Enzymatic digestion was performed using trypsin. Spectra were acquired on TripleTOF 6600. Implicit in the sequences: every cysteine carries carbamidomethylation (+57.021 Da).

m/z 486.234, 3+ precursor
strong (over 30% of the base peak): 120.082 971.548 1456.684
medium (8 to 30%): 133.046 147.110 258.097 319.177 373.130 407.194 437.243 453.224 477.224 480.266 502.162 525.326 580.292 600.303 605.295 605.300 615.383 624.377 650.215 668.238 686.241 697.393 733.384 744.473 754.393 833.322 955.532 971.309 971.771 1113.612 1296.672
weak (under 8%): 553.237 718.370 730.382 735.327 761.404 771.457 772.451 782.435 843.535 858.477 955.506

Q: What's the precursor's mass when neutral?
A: A neutral mass of 1455.680 Da follows from (m/z − 1.00728) × 3.

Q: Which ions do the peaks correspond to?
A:
| m/z | ion |
|---|---|
| 120.082 | Imm-F |
| 147.110 | y1 |
| 502.162 | b4 |
| 600.303 | y10 2+ |
| 624.377 | y5 |
| 668.238 | b6-H2O |
| 686.241 | b6 |
| 771.457 | y6 |
| 833.322 | b7 |
| 858.477 | y7 |
| 955.532 | y8 |
| 1296.672 | y11 |
| 1456.684 | precursor |

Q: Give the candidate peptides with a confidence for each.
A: CPDEPSFVQHIK [0.99]